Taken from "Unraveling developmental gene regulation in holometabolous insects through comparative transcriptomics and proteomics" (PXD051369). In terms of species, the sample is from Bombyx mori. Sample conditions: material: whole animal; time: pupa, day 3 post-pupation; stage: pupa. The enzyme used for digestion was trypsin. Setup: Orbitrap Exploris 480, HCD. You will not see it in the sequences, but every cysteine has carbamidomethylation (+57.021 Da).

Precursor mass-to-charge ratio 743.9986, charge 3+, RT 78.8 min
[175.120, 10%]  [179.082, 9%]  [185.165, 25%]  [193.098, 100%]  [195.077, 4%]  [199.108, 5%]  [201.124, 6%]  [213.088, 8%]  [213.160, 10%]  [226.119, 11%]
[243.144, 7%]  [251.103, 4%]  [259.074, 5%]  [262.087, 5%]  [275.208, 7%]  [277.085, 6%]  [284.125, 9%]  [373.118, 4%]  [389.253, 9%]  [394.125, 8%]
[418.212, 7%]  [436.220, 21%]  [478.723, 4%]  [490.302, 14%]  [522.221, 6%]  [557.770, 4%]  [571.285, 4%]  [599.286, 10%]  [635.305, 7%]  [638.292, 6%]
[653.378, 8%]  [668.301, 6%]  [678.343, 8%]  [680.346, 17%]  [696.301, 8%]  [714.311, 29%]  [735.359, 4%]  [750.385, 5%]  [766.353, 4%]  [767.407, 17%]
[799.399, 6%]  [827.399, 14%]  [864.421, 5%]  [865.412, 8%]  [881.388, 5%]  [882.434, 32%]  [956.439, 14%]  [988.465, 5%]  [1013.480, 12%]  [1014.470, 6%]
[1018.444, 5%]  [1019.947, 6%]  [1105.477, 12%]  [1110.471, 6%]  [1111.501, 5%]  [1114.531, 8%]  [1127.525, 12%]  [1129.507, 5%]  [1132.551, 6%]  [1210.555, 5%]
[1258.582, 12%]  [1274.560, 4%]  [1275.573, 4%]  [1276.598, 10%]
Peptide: IGKDYDIEM[+15.9949]NMDNYTNKK with a sodium ion in place of a proton (+21.982 Da) (unlocalised)
Chance of being right: 0.90
Competing matches: none
What each peak is:
* 275.208 = y2
* 389.253 = y3
* 418.212 = b4-H2O
* 436.220 = b4
* 478.723 = b8²⁺
* 490.302 = y4
* 571.285 = a5
* 599.286 = b5
* 696.301 = b6-H2O
* 714.311 = b6
* 750.385 = y6-NH3
* 767.407 = y6
* 799.399 = a7
* 827.399 = b7
* 864.421 = y7-H2O
* 865.412 = y7-NH3
* 882.434 = y7
* 956.439 = b8
* 1013.480 = y8
* 1127.525 = y9
* 1210.555 = y10-CH4SO
* 1274.560 = y10
* 1275.573 = y10 13C